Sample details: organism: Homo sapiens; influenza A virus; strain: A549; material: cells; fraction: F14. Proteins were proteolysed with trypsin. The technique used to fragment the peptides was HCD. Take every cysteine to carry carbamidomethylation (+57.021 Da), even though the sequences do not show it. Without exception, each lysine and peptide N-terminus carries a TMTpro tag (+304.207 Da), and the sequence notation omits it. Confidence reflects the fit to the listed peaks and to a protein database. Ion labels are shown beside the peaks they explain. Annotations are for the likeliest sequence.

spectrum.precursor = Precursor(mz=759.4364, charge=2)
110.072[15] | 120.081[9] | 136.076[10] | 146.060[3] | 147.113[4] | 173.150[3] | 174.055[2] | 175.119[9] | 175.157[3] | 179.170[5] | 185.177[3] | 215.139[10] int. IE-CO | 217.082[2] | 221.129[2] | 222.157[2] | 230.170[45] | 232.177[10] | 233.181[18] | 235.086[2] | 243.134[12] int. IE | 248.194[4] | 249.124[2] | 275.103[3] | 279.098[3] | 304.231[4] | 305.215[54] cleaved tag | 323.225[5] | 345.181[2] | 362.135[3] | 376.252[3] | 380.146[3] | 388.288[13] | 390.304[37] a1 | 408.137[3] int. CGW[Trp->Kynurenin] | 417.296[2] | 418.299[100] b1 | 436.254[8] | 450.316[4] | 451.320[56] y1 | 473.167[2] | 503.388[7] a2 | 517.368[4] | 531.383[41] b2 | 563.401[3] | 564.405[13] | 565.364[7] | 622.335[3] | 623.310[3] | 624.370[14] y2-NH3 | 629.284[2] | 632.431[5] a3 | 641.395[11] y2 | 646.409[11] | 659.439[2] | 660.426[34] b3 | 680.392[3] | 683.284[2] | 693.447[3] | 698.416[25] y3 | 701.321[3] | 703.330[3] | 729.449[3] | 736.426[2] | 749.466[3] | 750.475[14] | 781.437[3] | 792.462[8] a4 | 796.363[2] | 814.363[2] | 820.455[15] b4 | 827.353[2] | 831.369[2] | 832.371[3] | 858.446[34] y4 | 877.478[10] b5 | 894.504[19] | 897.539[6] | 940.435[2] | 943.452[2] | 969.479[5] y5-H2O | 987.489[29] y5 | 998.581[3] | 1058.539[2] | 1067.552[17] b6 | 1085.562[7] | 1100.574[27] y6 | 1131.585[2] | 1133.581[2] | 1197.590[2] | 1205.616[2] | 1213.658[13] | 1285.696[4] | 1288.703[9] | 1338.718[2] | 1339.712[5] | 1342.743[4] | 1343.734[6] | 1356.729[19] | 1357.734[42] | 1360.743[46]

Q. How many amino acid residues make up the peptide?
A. 7 residues in total.

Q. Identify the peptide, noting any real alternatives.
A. LIECGW[Trp->Kynurenin]K (prob. 0.90)

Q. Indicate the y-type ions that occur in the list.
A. y1, y2, y3, y4, y5 and y6.

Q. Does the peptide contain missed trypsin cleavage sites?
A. Zero.

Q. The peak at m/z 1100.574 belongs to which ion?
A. The ion observed at m/z 1100.574 is y6. It represents the last 6 residues (IECGWK), charge 1+.